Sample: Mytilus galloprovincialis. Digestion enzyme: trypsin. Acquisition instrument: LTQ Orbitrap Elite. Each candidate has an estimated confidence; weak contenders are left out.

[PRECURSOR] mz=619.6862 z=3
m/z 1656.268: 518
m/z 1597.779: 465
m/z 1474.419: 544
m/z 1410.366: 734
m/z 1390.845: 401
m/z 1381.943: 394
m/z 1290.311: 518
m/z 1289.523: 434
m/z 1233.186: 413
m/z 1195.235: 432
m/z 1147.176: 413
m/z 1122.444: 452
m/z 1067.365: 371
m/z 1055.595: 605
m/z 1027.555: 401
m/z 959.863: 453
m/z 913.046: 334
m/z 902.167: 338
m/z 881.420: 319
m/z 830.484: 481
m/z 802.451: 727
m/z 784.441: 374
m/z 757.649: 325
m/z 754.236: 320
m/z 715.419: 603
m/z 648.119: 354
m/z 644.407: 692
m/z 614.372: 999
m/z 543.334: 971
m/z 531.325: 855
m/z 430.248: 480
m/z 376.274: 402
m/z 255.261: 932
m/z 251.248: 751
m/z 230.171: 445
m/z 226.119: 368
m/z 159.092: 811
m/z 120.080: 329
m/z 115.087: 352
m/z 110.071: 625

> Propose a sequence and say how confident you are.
{"(tmt)-EALATSPQWLVGLSR": "very high"}

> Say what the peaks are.
b4: 614.372
b3: 543.334
y5: 531.325
immonium W: 159.092
b6: 802.451
y6: 644.407
y9: 1055.595
b5: 715.419
y7: 830.484
b2: 430.248
whole tag: 230.171
b8: 1027.555
b6-H2O: 784.441